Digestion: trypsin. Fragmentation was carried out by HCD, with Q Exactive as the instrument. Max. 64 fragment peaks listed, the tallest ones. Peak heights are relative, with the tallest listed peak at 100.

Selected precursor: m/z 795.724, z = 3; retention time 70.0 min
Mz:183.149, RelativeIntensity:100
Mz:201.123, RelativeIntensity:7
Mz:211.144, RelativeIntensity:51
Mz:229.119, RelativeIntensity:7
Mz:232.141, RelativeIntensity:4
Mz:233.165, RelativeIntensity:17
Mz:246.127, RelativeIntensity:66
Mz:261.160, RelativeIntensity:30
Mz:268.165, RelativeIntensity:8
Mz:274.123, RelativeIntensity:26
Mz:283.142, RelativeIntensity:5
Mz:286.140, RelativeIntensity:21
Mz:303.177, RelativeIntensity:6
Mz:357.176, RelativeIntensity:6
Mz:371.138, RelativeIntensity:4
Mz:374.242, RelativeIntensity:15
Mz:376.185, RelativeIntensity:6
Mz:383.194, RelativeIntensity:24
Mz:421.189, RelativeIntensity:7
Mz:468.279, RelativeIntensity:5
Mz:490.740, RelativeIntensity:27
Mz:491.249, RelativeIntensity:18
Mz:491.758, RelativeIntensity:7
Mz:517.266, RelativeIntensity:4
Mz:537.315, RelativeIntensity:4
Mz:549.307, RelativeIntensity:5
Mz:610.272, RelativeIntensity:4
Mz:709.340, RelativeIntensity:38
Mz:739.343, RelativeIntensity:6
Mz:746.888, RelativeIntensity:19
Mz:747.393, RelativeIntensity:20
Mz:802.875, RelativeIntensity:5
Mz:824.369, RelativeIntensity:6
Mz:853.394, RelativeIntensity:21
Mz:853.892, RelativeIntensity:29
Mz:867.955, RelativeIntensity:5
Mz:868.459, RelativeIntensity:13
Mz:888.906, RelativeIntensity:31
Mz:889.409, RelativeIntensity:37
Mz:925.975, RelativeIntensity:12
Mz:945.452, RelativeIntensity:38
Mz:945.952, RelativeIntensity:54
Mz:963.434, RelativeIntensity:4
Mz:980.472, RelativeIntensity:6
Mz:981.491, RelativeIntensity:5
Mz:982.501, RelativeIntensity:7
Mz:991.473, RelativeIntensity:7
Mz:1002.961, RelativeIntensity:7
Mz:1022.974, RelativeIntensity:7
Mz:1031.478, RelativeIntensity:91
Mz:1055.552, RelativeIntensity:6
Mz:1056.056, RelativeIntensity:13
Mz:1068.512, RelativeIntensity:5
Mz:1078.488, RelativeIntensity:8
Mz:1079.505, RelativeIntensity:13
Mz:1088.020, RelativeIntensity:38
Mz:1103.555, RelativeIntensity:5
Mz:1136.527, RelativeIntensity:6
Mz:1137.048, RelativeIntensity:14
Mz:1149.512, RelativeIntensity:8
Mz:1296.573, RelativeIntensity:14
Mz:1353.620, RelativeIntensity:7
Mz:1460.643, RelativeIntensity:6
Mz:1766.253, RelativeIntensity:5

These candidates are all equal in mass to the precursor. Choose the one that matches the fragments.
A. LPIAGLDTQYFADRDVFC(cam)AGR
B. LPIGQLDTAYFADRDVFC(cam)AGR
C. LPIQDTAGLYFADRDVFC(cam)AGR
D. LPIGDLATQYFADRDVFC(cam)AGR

D

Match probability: 99%
Assignments:
| m/z | ion |
|---|---|
| 232.141 | y2 |
| 303.177 | y3 |
| 610.272 | y5 |
| 709.340 | y6 |
| 824.369 | y7 |
| 980.472 | y8 |
| 490.740 | y8^2 |
| 802.875 | y13^2 |
| 853.394 | y14^2 |
| 888.906 | y15^2 |
| 945.452 | y16^2 |
| 1002.961 | y17^2 |
| 1031.478 | y18^2 |
| 1088.020 | y19^2 |
| 1136.527 | y20^2 |
| 211.144 | b2 |
| 963.434 | y8-NH3 |
| 1078.488 | y9-NH3 |
| 1149.512 | y10-NH3 |
| 1296.573 | y11-NH3 |
| 1022.974 | y18-NH3^2 |
| 1079.505 | y19-NH3^2 |
| 1055.552 | b10-NH3 |
| 1068.512 | b19-H2O^2 |
| 183.149 | a2 |
| 201.123 | DL-CO internal |
| 229.119 | DL internal |
| 268.165 | PIG internal |
| 286.140 | IGD internal |
| 357.176 | GDLA internal |
| 383.194 | PIGD internal |
| 853.892 | y14^2+i |
| 889.409 | y15^2+i |
| 945.952 | y16^2+i |